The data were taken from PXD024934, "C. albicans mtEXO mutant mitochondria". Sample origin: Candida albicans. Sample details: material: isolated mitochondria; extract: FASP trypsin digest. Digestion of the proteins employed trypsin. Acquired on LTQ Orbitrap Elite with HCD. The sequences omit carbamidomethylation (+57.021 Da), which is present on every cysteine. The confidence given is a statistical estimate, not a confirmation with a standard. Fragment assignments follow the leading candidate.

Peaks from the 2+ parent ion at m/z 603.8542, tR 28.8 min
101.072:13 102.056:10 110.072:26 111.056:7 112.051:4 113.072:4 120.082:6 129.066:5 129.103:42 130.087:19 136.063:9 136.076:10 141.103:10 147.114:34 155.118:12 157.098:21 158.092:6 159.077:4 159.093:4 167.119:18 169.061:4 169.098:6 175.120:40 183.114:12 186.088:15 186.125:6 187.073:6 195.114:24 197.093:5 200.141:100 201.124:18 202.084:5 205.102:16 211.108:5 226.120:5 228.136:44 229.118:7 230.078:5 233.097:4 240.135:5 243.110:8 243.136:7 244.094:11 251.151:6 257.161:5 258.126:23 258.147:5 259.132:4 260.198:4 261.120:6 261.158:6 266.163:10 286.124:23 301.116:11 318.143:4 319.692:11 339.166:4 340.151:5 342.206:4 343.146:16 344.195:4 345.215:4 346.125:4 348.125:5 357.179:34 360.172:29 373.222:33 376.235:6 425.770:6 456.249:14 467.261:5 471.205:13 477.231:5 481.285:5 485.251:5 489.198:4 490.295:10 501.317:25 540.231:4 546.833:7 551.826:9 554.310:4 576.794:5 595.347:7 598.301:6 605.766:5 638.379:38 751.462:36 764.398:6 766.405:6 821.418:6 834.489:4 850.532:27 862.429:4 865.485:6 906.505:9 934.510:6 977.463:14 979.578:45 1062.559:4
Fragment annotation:
y1 +R: 175.120
y3 +PT: 373.222
y4 +K: 501.317
y5 +H: 638.379
y5++: 319.692
y6 +L: 751.462
y6++: 376.235
y7 +V: 850.532
y7++: 425.770
y8 +E: 979.578
y8++: 490.295
y9++ +I: 546.833
b2 +NI: 228.136
b3 +E: 357.179
b4 +V: 456.249
b7 +LHK: 834.489
y1-NH3: 158.092
y8-H2O++: 481.285
b2-NH3: 211.108
b3-H2O: 339.166
b3-NH3: 340.151
a2: 200.141
precursor-NH3++: 595.347
internal-EV-CO: 201.124
internal-EV: 229.118
internal-IE: 243.136
internal-LH: 251.151
internal-HK: 266.163
internal-IEV: 342.206
imm(E): 102.056
imm(H): 110.072
Call: NIEVLHKPTR
Match confidence: very strong, 99%
Molecular formula: C53H91N17O15 | Mass error: +4.8 ppm | Taxon: Candida albicans | Measured neutral mass: 1205.694 Da